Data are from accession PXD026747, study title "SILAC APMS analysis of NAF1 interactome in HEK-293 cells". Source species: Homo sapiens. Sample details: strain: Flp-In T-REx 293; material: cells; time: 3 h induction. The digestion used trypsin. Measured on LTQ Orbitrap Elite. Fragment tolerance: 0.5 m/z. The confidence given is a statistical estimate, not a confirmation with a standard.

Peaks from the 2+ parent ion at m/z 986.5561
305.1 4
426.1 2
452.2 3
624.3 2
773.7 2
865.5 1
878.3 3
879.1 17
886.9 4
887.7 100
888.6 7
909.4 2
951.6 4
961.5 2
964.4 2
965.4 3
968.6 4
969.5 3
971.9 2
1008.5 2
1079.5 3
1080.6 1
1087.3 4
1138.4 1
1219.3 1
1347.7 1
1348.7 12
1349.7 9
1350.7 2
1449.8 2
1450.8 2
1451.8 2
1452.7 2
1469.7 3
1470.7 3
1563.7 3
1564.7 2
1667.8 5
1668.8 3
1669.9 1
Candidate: VVPINTPTAAVDQTLFPGK[+4.0251] (prob. 0.99)
Elemental formula: C90H142[2H]4N22O27
Mass error: -0.1 ppm
Matched intensity: 67%
Backbone bonds with an ion: 9 of 18
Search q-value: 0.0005
Protein match: tRNA (34-2'-O)-methyltransferase regulator WDR6 (WDR6, Q9NNW5)
Location: 419-437
Precursor neutral mass: 1971.098 Da
Order not fixed by the main ion series: P3-I4, P7-A9, D12-L15, P17-K19
Assignments: 305.1 y3, 452.2 y4, 909.4 y8, 1079.5 y10, 1348.7 y13, 1449.8 y14, 1563.7 y15, 887.7 y17(2+), 624.3 b6, 964.4 b10, 1667.8 b16, 1080.6 y10+i, 1349.7 y13+i, 1450.8 y14+i, 1564.7 y15+i, 1668.8 b16+i